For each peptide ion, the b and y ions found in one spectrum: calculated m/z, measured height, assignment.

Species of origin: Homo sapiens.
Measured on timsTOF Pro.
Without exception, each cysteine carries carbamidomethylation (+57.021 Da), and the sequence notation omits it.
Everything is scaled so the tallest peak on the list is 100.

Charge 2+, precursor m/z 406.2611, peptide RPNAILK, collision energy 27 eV
439.241[100] "b(4)" | 368.204[65] "b(3)" | 552.325[43] "b(5)" | 558.361[36] "y(5)" | 665.409[34] "b(6)"

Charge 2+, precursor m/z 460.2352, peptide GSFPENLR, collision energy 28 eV
628.341[100] "y(5)" | 531.289[44] "y(4)" | 775.410[30] "y(6)" | 402.246[28] "y(3)" | 862.442[19] "y(7)"

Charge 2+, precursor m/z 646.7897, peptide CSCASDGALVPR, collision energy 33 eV
371.240[100] "y(3)" | 479.138[92] "b(4)" | 612.383[81] "y(6)" | 484.324[70] "y(4)" | 727.410[70] "y(7)" | 1132.542[68] "y(11)" | 272.172[62] "y(2)" | 814.442[60] "y(8)" | 885.479[56] "y(9)" | 1045.510[47] "y(10)"
922.339[44] "b(9)" | 408.101[44] "b(3)" | 809.255[8] "b(8)"

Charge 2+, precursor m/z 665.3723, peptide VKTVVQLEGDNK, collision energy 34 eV
261.156[100] "y(2)" | 376.183[63] "y(3)" | 1001.526[62] "y(9)" | 803.389[54] "y(7)" | 562.247[51] "y(5)" | 675.331[43] "y(6)" | 1102.574[43] "y(10)" | 902.458[42] "y(8)" | 428.287[36] "b(4)"

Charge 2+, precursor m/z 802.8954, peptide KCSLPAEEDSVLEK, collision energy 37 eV
389.239[100] "y(3)" | 1117.483[86] "b(10)" | 819.409[85] "y(7)" | 1019.489[82] "y(9)" | 1116.542[71] "y(10)" | 786.381[67] "b(7)" | 1216.551[66] "b(11)" | 1030.451[29] "b(9)"

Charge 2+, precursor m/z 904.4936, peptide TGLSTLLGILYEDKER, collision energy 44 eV
1122.579[100] "y(9)" | 1235.663[99] "y(10)" | 1065.557[61] "y(8)" | 952.473[55] "y(7)" | 856.514[45] "b(9)" | 460.240[10] "b(5)"

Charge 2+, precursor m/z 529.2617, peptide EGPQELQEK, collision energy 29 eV
654.309[100] "b(6)" | 646.341[86] "y(5)" | 517.298[57] "y(4)" | 541.225[52] "b(5)" | 404.214[50] "y(3)" | 774.399[28] "y(6)" | 871.452[5] "y(7)"

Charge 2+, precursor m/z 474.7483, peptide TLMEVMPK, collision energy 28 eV
375.206[100] "y(3)" | 244.166[52] "y(2)" | 734.358[45] "y(6)" | 474.274[38] "y(4)" | 847.442[36] "y(7)" | 603.317[34] "y(5)"

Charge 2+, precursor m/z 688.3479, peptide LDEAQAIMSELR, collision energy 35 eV
504.278[100] "y(4)" | 947.498[97] "y(8)" | 628.294[91] "b(6)" | 417.246[84] "y(3)" | 635.318[73] "y(5)" | 819.439[52] "y(7)" | 748.402[46] "y(6)" | 288.203[38] "y(2)" | 1018.535[35] "y(9)"